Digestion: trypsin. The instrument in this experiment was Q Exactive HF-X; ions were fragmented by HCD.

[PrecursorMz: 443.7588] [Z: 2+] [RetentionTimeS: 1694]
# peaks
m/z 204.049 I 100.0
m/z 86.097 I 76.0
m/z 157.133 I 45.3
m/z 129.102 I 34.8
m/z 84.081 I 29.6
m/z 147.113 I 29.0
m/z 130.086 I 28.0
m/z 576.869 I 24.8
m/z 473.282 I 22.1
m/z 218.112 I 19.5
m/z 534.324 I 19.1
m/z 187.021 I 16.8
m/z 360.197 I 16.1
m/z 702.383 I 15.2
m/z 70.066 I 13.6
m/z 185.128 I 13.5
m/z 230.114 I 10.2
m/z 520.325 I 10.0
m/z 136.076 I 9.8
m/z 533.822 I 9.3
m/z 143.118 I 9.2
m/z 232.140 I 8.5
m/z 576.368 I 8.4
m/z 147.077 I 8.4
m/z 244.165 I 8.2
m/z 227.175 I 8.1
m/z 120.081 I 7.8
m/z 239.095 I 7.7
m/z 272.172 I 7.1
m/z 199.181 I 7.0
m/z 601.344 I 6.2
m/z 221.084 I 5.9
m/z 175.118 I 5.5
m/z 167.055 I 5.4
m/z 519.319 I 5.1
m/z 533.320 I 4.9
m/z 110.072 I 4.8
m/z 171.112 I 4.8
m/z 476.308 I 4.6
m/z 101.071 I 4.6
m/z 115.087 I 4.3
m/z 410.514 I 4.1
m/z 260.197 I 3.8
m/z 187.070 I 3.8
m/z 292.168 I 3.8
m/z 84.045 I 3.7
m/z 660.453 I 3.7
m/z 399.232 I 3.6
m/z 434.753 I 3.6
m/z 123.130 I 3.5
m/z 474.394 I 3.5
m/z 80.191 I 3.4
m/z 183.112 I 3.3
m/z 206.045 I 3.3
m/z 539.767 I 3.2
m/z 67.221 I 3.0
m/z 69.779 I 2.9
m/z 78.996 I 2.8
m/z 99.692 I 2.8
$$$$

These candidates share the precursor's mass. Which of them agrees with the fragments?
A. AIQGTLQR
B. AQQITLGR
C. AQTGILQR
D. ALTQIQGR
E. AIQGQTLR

The answer is D. Matched b and y ions stand at 3 for A, 2 for B, 1 for C, 7 for D and 3 for E.

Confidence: very high
Interpreted peaks: imm. L/I at 86.097 | a2 at 157.133 | y4 at 473.282 | y3 at 360.197 | y6 at 702.383 | b2 at 185.128 | y2 at 232.140 | y5 at 601.344 | y1 at 175.118 | imm. Q at 101.071 | imm. Q-NH3 at 84.045 | y7-H2O 2+ at 399.232 | precursor-H2O 2+ at 434.753